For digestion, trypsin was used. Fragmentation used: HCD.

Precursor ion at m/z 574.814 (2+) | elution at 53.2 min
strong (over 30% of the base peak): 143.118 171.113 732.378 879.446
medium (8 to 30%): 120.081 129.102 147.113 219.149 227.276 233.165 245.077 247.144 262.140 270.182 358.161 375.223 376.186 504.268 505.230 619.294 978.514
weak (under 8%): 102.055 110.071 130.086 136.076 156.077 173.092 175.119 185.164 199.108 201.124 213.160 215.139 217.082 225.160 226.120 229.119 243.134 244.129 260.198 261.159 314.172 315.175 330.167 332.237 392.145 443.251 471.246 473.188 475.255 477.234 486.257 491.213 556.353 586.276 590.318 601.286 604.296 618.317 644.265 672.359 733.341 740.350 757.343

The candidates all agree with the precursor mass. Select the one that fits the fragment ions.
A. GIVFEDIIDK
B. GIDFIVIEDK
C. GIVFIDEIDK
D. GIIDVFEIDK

GIVFIDEIDK, choice C.

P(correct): 0.99
Fragment annotation: 147.11 (y1+), 262.14 (y2+), 375.22 (y3+), 504.27 (y4+), 619.29 (y5+), 732.38 (y6+), 879.45 (y7+), 978.51 (y8+), 171.11 (b2+), 270.18 (b3+), 129.10 (y1-H2O+), 130.09 (y1-NH3+), 244.13 (y2-H2O+), 486.26 (y4-H2O+), 601.29 (y5-H2O+), 143.12 (a2+), 185.16 (IV-CO internal), 201.12 (ID-CO internal), 213.16 (IV internal), 215.14 (EI-CO internal), 217.08 (DE-CO internal), 219.15 (VF-CO internal), 229.12 (ID internal), 233.17 (FI-CO internal), 243.13 (EI internal), 245.08 (DE internal), 247.14 (VF internal), 261.16 (FI internal), 358.16 (IDE internal), 376.19 (FID internal), 471.25 (IDEI internal), 473.19 (DEID internal), 475.26 (VFID internal), 505.23 (FIDE internal), 102.06 (immonium E), 120.08 (immonium F)